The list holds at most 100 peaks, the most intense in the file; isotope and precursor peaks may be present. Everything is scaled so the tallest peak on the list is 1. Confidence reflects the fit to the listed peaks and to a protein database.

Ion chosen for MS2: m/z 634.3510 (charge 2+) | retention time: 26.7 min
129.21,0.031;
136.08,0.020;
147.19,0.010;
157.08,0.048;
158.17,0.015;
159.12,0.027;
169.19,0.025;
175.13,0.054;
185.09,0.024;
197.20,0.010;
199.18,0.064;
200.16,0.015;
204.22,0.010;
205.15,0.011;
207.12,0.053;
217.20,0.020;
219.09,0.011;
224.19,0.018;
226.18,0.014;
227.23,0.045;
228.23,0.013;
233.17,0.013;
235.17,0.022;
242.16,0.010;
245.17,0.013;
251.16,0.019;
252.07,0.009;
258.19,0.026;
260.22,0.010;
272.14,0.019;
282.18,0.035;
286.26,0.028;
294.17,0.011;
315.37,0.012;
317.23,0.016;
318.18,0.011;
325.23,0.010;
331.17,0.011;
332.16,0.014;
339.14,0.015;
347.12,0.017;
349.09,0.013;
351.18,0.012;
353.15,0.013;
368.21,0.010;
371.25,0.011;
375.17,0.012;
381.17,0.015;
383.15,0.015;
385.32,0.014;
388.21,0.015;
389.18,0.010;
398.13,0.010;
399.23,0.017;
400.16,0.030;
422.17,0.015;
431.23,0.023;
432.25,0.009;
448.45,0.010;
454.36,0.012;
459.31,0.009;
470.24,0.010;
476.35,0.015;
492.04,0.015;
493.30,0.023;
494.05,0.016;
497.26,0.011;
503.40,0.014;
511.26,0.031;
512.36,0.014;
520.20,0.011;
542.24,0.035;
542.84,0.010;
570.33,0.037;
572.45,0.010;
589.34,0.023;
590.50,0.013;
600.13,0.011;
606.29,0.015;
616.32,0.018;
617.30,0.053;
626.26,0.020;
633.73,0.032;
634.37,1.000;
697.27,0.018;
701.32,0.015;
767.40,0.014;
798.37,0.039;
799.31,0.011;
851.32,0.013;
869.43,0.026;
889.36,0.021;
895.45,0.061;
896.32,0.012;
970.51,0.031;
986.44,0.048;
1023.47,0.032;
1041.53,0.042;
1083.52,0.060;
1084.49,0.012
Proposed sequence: LLATATAN(deam)GHGLK [98%]
PTMs: deamidation on N8
Formula: C55H94N16O18
Monoisotopic mass: 1266.6932 Da
Share of listed intensity explained: 16%
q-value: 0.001
Source protein: Ubiquitin carboxyl-terminal hydrolase 36 (USP36, Q9P275)
Residues: 585-597
Organism: Homo sapiens
Measured neutral mass: 1266.687 Da
Stretches of unproven order: none
Assignments:
147.19,y1
199.18,a2
227.23,b2
242.16,y2-18
260.22,y2
317.23,y3
371.25,a4
381.17,b4-18
399.23,b4
454.36,y4
470.24,b5
493.30,y5-18
511.26,y5
512.36,y5 M+1
626.26,y6
697.27,y7
798.37,y8
799.31,y8 M+1
869.43,y9
970.51,y10
1041.53,y11

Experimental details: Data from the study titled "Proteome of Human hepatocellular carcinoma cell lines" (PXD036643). Species sampled: Homo sapiens. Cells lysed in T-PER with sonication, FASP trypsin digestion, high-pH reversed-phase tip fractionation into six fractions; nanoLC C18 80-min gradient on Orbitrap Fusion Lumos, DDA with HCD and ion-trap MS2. Recorded for this sample: run type: fraction series; strain: HCCLM3; material: cultured cells; health: hepatocellular carcinoma; medium: DMEM with 10% fetal bovine serum; extract: whole-cell lysate tryptic peptides, high-pH reversed-phase fractionated; fraction: 4. Digestion enzyme: trypsin. Precursor fragmentation: HCD. Expect fragment mass errors of up to 0.5 m/z.